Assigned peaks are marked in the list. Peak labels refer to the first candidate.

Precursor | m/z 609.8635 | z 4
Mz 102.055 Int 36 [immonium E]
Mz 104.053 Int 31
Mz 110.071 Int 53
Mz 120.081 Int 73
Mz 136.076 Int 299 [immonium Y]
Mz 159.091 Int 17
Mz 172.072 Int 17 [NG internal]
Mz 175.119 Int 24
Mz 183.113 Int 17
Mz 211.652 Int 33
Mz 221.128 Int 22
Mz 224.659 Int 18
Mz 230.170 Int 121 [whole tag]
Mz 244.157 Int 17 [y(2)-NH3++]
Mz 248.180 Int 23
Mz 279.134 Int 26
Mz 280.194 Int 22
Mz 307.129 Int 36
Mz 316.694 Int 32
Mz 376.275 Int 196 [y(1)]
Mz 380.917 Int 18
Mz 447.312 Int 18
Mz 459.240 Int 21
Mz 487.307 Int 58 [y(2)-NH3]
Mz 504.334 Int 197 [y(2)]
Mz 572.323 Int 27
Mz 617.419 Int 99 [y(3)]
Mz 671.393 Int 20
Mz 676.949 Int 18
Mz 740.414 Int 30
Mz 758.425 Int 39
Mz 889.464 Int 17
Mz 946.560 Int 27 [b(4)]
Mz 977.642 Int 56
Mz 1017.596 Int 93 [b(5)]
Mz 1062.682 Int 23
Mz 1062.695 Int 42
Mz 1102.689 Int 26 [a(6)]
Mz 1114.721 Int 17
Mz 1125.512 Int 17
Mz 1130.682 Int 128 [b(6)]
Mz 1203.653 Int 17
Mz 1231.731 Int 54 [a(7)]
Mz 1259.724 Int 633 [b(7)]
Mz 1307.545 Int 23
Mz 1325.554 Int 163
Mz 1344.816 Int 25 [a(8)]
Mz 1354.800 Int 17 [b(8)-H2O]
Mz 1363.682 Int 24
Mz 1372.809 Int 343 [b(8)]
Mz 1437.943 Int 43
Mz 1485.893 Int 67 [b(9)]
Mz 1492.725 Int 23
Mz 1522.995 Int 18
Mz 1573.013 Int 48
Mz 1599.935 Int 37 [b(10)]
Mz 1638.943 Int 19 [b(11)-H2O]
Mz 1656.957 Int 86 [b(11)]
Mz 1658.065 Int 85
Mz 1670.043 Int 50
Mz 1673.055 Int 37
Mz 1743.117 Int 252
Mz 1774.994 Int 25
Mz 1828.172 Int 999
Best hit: (+229.16)-TK(+229.16)EEALELINGYIQK(+229.16) (very strong, 99%)
Mods: a TMT 6/10/11-plex tag on the N-terminus, a TMT 6/10/11-plex tag on K2 and a TMT 6/10/11-plex tag on K15 | Elemental formula: C102[13C]12H189N22[15N]3O32 | Precursor mass error: +0.2 ppm | Backbone bonds with an ion: 11 of 14 | Protein's organism: Homo sapiens

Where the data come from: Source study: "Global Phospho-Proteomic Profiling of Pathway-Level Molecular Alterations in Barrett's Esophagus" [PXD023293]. Sample source (organism): Homo sapiens. Sample details: material: esophageal biopsy; multiplexed: Barrett's esophagus, paired adjacent normal and non-Barrett's control biopsies. For digestion, trypsin was used. Recorded on Q Exactive HF-X. Charge deconvolution was applied to those fragments whose charge was readable.